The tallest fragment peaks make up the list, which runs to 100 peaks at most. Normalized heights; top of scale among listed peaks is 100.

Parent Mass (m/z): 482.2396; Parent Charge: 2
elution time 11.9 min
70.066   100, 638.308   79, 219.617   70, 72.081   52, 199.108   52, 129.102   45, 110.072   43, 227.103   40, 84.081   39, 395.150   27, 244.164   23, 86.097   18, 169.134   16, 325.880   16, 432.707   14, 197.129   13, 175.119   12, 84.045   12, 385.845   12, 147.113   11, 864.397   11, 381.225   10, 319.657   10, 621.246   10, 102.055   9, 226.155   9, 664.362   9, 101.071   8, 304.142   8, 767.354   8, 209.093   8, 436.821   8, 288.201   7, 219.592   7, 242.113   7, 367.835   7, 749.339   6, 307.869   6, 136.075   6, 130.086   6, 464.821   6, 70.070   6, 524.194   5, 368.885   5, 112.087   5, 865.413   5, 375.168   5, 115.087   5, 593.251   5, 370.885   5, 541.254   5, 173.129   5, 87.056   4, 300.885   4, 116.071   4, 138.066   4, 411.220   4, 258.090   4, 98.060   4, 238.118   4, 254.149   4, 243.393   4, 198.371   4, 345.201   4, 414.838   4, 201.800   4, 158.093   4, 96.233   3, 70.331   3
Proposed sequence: VPEPC[+57.0215]HPK
Est. probability: 99%
Other possibilities: none
Modifications: carbamidomethylation on C5; Elemental formula: C42H66N12O12S; Calculated monoisotopic mass: 962.4644 Da; Matched intensity: 68%; Cleavages seen: 7 of 7; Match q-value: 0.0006; Precursor neutral mass: 962.465 Da
What each peak is: immonium P (70.066) | immonium V (72.081) | immonium E-H2O (84.045) | immonium K-NH3 (84.081) | immonium E (102.055) | immonium H (110.072) | y1-H2O (129.102) | y1-NH3 (130.086) | y1 (147.113) | a2 (169.134) | b2 (197.129) | internal PE-CO (199.108) | internal PE-H2O (209.093) | y2-H2O (226.155) | internal PE (227.103) | y2 (244.164) | internal PC[+57.0215] (258.090) | y5 2+ (319.657) | y3 (381.225) | internal PC[+57.0215]H (395.150) | y7 2+ (432.707) | internal EPC[+57.0215]H (524.194) | y4 (541.254) | internal PEPC[+57.0215]H (621.246) | y5 (638.308) | y6-H2O (749.339) | y6 (767.354) | y7 (864.397)

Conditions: The digesting enzyme was trypsin. The mass spectrometer used was Q Exactive HF, with HCD as the fragmentation method.